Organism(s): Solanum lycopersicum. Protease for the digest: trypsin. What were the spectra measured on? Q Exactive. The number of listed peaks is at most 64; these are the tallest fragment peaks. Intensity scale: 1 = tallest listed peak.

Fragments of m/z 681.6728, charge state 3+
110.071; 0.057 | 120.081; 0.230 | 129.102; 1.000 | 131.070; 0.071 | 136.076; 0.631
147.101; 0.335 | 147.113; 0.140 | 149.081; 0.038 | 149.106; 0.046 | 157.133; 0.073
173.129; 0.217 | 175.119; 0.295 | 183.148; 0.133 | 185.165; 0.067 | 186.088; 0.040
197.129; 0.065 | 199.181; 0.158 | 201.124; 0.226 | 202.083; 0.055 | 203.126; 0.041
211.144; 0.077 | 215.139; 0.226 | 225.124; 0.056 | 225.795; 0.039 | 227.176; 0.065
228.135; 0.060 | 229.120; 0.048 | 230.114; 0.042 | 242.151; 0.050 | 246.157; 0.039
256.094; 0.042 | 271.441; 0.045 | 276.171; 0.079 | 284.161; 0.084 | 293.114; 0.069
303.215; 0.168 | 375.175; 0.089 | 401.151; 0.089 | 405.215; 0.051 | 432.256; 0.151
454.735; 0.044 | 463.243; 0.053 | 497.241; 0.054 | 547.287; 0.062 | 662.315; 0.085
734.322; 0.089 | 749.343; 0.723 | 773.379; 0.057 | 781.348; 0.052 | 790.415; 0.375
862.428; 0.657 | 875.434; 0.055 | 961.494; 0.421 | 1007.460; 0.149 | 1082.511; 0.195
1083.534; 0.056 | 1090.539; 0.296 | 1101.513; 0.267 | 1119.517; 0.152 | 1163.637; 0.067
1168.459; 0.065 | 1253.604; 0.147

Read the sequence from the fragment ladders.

The precursor appears at m/z 681.6728 with charge 3+; its neutral mass is 2041.997 Da.

Starting from water plus a proton (19.018), the y series reads from the C-terminus:
y1 175.119: +156.101 = R
y2 303.215: +128.096 = K
y3 432.256: +129.041 = E
y4 547.287: +115.031 = D
y5 662.315: +115.028 = D
y6 749.343: +87.028 = S
y7 862.428: +113.085 = L/I
y8 961.494: +99.066 = V
y9 1090.539: +129.045 = E
y10 1253.604: +163.065 = Y
Last y ion to whole peptide (MH+): 789.40 = an open gap

b ions read from the N-terminal end; the starting point is a proton (1.007):
b2 276.171: +275.164 = possibly F + K
b3 405.215: +129.044 = E
b ion 790.415: +385.200 = an open gap
b ion 1082.511: +292.096 = possibly E + Y

So far the sequence reads [275.164]E[385.200]YEVLSDDEKR, with masses in place of the unread parts. Any L could be I.

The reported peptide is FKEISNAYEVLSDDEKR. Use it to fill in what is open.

Gap 275.164 -> FK (275.163)
Gap 385.200 -> ISNA (385.196)
Calculated mass 2041.996 Da; observed 2041.997 Da.

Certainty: high, 99%
Peak labels:
ion	m/z
y1	175.119
y2	303.215
y3	432.256
y4	547.287
y5	662.315
y6	749.343
y6^2+	375.175
y7	862.428
y8	961.494
y9	1090.539
y10	1253.604
b2	276.171
b3	405.215
b7	790.415
b9	1082.511
b7-17	773.379
int. IS-28	173.129
int. NA	186.088
int. IS	201.124
int. SN	202.083
int. EV	229.120
int. YE	293.114
imm(F)	120.081
imm(Y)	136.076